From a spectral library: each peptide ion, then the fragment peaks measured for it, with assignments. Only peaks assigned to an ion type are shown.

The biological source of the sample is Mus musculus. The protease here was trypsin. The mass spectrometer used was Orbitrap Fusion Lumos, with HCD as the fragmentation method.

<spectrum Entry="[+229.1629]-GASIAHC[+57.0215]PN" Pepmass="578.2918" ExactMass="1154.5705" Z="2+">
<ms2>
<Peak peak_mz="110.071" int="9" assignment="H immonium"/>
<Peak peak_mz="133.043" int="3" assignment="C(cam) immonium"/>
<Peak peak_mz="133.061" int="2" assignment="y1"/>
<Peak peak_mz="209.103" int="2" assignment="AH internal"/>
<Peak peak_mz="213.087" int="6" assignment="y2-NH3"/>
<Peak peak_mz="230.095" int="2" assignment="C[+57.0215]P-CO internal"/>
<Peak peak_mz="230.113" int="34" assignment="y2"/>
<Peak peak_mz="230.170" int="6" assignment="intact tag"/>
<Peak peak_mz="258.091" int="2" assignment="C[+57.0215]P internal"/>
<Peak peak_mz="270.101" int="2" assignment="HC[+57.0215]-CO internal"/>
<Peak peak_mz="287.192" int="2" assignment="b1"/>
<Peak peak_mz="298.096" int="4" assignment="HC[+57.0215] internal"/>
<Peak peak_mz="330.233" int="3" assignment="a2"/>
<Peak peak_mz="358.228" int="7" assignment="b2"/>
<Peak peak_mz="369.133" int="1" assignment="AHC[+57.0215] internal"/>
<Peak peak_mz="372.133" int="4" assignment="y3-H2O"/>
<Peak peak_mz="373.117" int="4" assignment="y3-NH3"/>
<Peak peak_mz="383.723" int="11" assignment="b6(2+)"/>
<Peak peak_mz="390.143" int="6" assignment="y3"/>
<Peak peak_mz="417.265" int="3" assignment="a3"/>
<Peak peak_mz="427.250" int="2" assignment="b3-H2O"/>
<Peak peak_mz="445.260" int="21" assignment="b3"/>
<Peak peak_mz="463.740" int="2" assignment="b7(2+)"/>
<Peak peak_mz="530.349" int="14" assignment="a4"/>
<Peak peak_mz="540.334" int="3" assignment="b4-H2O"/>
<Peak peak_mz="558.344" int="43" assignment="b4"/>
<Peak peak_mz="601.386" int="9" assignment="a5"/>
<Peak peak_mz="629.381" int="100" assignment="b5"/>
<Peak peak_mz="738.445" int="11" assignment="a6"/>
<Peak peak_mz="766.439" int="14" assignment="b6"/>
<Peak peak_mz="898.476" int="6" assignment="a7"/>
<Peak peak_mz="926.467" int="2" assignment="b7"/>
</ms2>
</spectrum>
Match probability: 0.99

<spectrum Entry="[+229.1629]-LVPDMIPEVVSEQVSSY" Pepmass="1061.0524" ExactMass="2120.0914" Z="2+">
<ms2>
<Peak peak_mz="136.076" int="2" assignment="Y immonium"/>
<Peak peak_mz="182.081" int="3" assignment="y1"/>
<Peak peak_mz="187.107" int="3" assignment="VS internal"/>
<Peak peak_mz="189.087" int="6" assignment="SE-CO internal"/>
<Peak peak_mz="199.071" int="2" assignment="SE-H2O internal"/>
<Peak peak_mz="199.108" int="12" assignment="PE-CO internal"/>
<Peak peak_mz="200.139" int="5" assignment="QV-CO internal"/>
<Peak peak_mz="213.087" int="4" assignment="PD internal"/>
<Peak peak_mz="217.082" int="10" assignment="SE internal"/>
<Peak peak_mz="227.102" int="54" assignment="PE internal"/>
<Peak peak_mz="228.134" int="3" assignment="QV internal"/>
<Peak peak_mz="230.170" int="20" assignment="intact tag"/>
<Peak peak_mz="240.097" int="6" assignment="EQ-H2O internal"/>
<Peak peak_mz="251.102" int="2" assignment="y2-H2O"/>
<Peak peak_mz="258.108" int="5" assignment="EQ internal"/>
<Peak peak_mz="269.113" int="4" assignment="y2"/>
<Peak peak_mz="315.259" int="12" assignment="a1"/>
<Peak peak_mz="326.171" int="37" assignment="PEV internal"/>
<Peak peak_mz="343.254" int="51" assignment="b1"/>
<Peak peak_mz="344.128" int="7" assignment="PDM internal"/>
<Peak peak_mz="345.140" int="10" assignment="SEQ internal"/>
<Peak peak_mz="414.327" int="10" assignment="a2"/>
<Peak peak_mz="425.239" int="7" assignment="PEVV internal"/>
<Peak peak_mz="442.322" int="71" assignment="b2"/>
<Peak peak_mz="444.209" int="3" assignment="VSEQ internal"/>
<Peak peak_mz="457.211" int="3" assignment="PDMI internal"/>
<Peak peak_mz="654.402" int="74" assignment="b4"/>
<Peak peak_mz="757.447" int="11" assignment="a5"/>
<Peak peak_mz="785.442" int="93" assignment="b5"/>
<Peak peak_mz="870.532" int="19" assignment="a6"/>
<Peak peak_mz="898.526" int="100" assignment="b6"/>
<Peak peak_mz="1096.624" int="4" assignment="a8"/>
<Peak peak_mz="1124.622" int="28" assignment="b8"/>
<Peak peak_mz="1223.684" int="8" assignment="b9"/>
<Peak peak_mz="1322.753" int="2" assignment="b10"/>
</ms2>
</spectrum>
Match probability: 0.99

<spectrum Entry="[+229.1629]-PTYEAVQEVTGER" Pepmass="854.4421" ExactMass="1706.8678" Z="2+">
<ms2>
<Peak peak_mz="158.092" int="10" assignment="y1-NH3"/>
<Peak peak_mz="175.119" int="36" assignment="y1"/>
<Peak peak_mz="228.134" int="5" assignment="VQ internal"/>
<Peak peak_mz="230.170" int="100" assignment="intact tag"/>
<Peak peak_mz="258.108" int="14" assignment="QE internal"/>
<Peak peak_mz="344.157" int="5" assignment="y3-NH3"/>
<Peak peak_mz="361.183" int="5" assignment="y3"/>
<Peak peak_mz="364.148" int="18" assignment="YEA internal"/>
<Peak peak_mz="400.276" int="13" assignment="a2"/>
<Peak peak_mz="428.270" int="13" assignment="b2"/>
<Peak peak_mz="445.205" int="10" assignment="y4-NH3"/>
<Peak peak_mz="462.230" int="7" assignment="y4"/>
<Peak peak_mz="463.219" int="5" assignment="YEAV internal"/>
<Peak peak_mz="561.299" int="21" assignment="y5"/>
<Peak peak_mz="563.339" int="10" assignment="a3"/>
<Peak peak_mz="591.333" int="11" assignment="b3"/>
<Peak peak_mz="690.341" int="8" assignment="y6"/>
<Peak peak_mz="692.380" int="12" assignment="a4"/>
<Peak peak_mz="720.375" int="37" assignment="b4"/>
<Peak peak_mz="763.419" int="7" assignment="a5"/>
<Peak peak_mz="791.412" int="56" assignment="b5"/>
<Peak peak_mz="818.397" int="7" assignment="y7"/>
<Peak peak_mz="862.486" int="9" assignment="a6"/>
<Peak peak_mz="890.481" int="28" assignment="b6"/>
<Peak peak_mz="917.464" int="7" assignment="y8"/>
<Peak peak_mz="988.503" int="30" assignment="y9"/>
<Peak peak_mz="1018.537" int="17" assignment="b7"/>
<Peak peak_mz="1117.546" int="15" assignment="y10"/>
<Peak peak_mz="1147.584" int="18" assignment="b8"/>
<Peak peak_mz="1246.645" int="6" assignment="b9"/>
<Peak peak_mz="1280.611" int="8" assignment="y11"/>
<Peak peak_mz="1381.661" int="11" assignment="y12"/>
</ms2>
</spectrum>
Match probability: 0.99